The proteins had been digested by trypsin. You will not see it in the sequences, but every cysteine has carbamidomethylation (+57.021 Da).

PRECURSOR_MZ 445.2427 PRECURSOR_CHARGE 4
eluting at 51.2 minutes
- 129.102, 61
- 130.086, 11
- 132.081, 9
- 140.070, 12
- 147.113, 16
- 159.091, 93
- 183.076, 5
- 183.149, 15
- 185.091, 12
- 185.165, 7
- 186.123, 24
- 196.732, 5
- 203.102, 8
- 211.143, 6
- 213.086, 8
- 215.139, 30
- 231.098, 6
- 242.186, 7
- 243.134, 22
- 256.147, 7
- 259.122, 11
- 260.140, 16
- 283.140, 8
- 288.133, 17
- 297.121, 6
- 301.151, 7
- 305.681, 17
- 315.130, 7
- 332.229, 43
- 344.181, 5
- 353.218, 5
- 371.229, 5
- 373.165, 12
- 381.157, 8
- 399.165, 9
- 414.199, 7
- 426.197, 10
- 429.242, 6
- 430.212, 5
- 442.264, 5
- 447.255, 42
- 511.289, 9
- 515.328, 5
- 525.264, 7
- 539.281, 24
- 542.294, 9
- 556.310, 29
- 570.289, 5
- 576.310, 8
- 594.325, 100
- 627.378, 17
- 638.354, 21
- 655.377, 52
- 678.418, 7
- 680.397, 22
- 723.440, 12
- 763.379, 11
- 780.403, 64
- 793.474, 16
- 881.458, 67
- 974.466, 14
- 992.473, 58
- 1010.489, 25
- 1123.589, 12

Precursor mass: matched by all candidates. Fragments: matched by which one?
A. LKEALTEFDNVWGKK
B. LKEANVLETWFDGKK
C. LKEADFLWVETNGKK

B

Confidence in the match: 0.99
Marked peaks:
594.33	y5
159.09	Imm-W
881.46	y7
780.40	y6
129.10	y1-H2O
655.38	b6
332.23	y3
447.26	y4
215.14	LE-CO internal
556.31	b5
1010.49	y8
186.12	GK internal
539.28	b5-NH3
243.13	LE internal
638.35	b6-NH3
288.13	TW internal
627.38	a6
147.11	y1
260.14	TW-CO internal
763.38	y6-NH3
130.09	y1-NH3
576.31	y5-H2O
213.09	ET-H2O internal
203.10	ET-CO internal
414.20	EANV internal
242.19	b2
301.15	DGK internal
315.13	EAN internal
297.12	EAN-H2O internal
231.10	ET internal
429.24	y4-H2O
371.23	b3
353.22	b3-H2O
344.18	LET internal
442.26	b4